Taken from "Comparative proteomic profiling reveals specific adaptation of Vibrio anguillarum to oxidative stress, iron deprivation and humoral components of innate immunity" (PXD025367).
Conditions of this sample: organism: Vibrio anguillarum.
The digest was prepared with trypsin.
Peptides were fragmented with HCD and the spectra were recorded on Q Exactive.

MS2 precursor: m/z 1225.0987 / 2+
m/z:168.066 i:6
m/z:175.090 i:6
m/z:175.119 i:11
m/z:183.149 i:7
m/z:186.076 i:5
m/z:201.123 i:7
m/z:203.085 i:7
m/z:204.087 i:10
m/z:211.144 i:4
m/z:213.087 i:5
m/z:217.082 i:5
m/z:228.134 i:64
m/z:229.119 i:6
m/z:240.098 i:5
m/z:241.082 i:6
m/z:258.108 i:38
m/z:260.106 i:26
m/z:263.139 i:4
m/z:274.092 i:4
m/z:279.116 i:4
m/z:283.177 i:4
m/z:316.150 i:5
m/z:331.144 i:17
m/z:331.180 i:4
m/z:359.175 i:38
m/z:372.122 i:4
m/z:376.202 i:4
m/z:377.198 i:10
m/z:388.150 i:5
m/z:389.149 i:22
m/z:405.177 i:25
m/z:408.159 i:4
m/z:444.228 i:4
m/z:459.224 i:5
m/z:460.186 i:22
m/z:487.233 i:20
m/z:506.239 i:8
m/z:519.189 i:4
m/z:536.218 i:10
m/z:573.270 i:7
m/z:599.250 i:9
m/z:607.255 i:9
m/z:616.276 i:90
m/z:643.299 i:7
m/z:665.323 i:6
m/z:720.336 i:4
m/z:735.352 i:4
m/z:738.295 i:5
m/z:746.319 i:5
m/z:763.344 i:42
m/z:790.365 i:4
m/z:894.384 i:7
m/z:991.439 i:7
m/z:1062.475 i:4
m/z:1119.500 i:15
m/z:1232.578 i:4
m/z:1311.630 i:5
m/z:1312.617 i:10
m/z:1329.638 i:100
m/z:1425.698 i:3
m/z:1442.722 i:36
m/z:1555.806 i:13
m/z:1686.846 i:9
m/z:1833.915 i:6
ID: (carb)-LAMQEFMILPIGASNFHEAMR
How sure: highly likely, 90%
Other contenders: none in contention
Mods: carbamylation on the N-terminus
Calculated monoisotopic mass: 2448.1752 Da
Error: +3.1 ppm
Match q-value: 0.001
Order taken from the database: L1-A2, S14-N15, A19-M20
Labelled peaks:
int. AM-CO	175.09
y1	175.12
int. LP-CO	183.15
int. AM	203.09
int. LP	211.14
b2	228.13
int. QE-H2O	240.10
int. QE	258.11
int. MQ	260.11
int. FM	279.12
int. AMQ	331.14
a3	331.18
b3	359.18
y3	377.20
int. MQE	389.15
int. QEF	405.18
int. EFM	408.16
int. AMQE	460.19
b4	487.23
y4	506.24
int. MQEF	536.22
b5-NH3	599.25
b5	616.28
y5	643.30
y12 2+	665.32
a6	735.35
b6-NH3	746.32
b6	763.34
y6	790.37
b7	894.38
y8	991.44
y9	1062.48
y10	1119.50
y11	1232.58
y12-H2O	1311.63
y12-NH3	1312.62
y12	1329.64
y13-NH3	1425.70
y13	1442.72
y14	1555.81
y15	1686.85
y16	1833.92